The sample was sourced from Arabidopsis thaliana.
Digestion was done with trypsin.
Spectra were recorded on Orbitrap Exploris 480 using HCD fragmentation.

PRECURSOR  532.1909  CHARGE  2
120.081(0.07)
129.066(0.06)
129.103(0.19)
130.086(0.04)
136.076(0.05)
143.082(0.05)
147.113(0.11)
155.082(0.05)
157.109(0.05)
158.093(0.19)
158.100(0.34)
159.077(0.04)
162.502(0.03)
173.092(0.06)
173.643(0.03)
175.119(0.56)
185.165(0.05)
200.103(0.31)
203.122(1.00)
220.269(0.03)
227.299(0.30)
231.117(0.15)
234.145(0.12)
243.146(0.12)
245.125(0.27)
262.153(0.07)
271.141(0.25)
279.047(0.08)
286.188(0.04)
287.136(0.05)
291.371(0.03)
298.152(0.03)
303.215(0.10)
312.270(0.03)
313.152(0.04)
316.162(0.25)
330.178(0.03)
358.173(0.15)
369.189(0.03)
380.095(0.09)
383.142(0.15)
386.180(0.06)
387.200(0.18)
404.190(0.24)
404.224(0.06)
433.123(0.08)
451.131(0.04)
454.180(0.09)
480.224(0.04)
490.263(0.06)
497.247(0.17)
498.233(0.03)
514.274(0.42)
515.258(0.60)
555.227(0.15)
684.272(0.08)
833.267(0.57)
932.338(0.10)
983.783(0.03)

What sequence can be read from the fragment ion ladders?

The precursor's neutral mass is 1062.367 Da, given m/z 532.1909 and charge 2+.

y ladder as read from the C-terminus, with water plus a proton (19.018) as the base:
y1 147.113: +128.095 = K
y2 234.145: +87.032 = S
y3 383.142: +148.997 = C(+45.99)
y4 454.180: +71.038 = A
y5 555.227: +101.047 = T
y6 684.272: +129.045 = E
y7 833.267: +148.995 = C(+45.99)
y8 932.338: +99.071 = V
The gap from the last y ion to the whole peptide (MH+) is 131.04, which corresponds to M

For the matched peptide, MVC(+45.99)ETAC(+45.99)SK, the calculated mass is 1062.368 Da.

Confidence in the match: 99%
Peak identities:
203.12  a2
833.27  y7
129.10  y1-H2O
383.14  y3
555.23  y5
231.12  b2
234.15  y2
147.11  y1
932.34  y8
454.18  y4
380.10  internal-C(+45.99)ET
684.27  y6
130.09  y1-NH3
451.13  internal-C(+45.99)ETA